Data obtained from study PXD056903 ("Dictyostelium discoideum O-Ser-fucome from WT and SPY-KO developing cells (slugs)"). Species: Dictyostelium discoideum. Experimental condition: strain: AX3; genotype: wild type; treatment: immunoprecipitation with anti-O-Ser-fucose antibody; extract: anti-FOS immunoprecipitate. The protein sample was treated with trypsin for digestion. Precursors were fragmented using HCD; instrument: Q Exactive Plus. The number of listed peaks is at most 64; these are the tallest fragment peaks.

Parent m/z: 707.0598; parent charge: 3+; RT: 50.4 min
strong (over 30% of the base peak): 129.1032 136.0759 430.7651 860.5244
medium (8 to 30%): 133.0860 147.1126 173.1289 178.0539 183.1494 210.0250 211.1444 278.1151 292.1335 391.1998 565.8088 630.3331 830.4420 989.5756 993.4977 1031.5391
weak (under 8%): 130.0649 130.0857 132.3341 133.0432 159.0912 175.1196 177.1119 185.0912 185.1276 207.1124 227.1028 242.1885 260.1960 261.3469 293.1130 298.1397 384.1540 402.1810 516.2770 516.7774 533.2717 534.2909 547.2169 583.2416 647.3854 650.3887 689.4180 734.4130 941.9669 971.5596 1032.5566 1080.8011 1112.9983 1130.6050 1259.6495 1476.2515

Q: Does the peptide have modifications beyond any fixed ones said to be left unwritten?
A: No, nothing to report.

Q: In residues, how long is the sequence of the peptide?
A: 18 amino acid residues.

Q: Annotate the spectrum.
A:
y1	147.11
y2	260.20
y5	650.39
y7	860.52
y7++	430.77
y8	989.58
b2	242.19
b4	534.29
b5	647.39
b6	734.41
b9	1031.54
b9++	516.28
b10	1130.61
b10++	565.81
b11	1259.65
b11++	630.33
y1-H2O	129.10
y1-NH3	130.09
y8-H2O	971.56
internal PL-CO	183.15
internal SP	185.09
internal PL	211.14
internal PE	227.10
internal YN	278.12
internal YE	293.11
internal PEA	298.14
internal LYN	391.20
Imm-Y	136.08
b9++ M+1	516.78

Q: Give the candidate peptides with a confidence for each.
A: IKYEISPEAVEPLYNLLK
Assignment confidence: very high, 99%

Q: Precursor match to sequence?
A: theoretical_mz=707.0610; error=-1.7 ppm.

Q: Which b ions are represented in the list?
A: b2, b4, b5, b6, b9, b10 and b11.

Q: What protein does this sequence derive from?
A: Nuclear pore complex protein nup54 (nup54, Q55BX5), residues 390 to 407.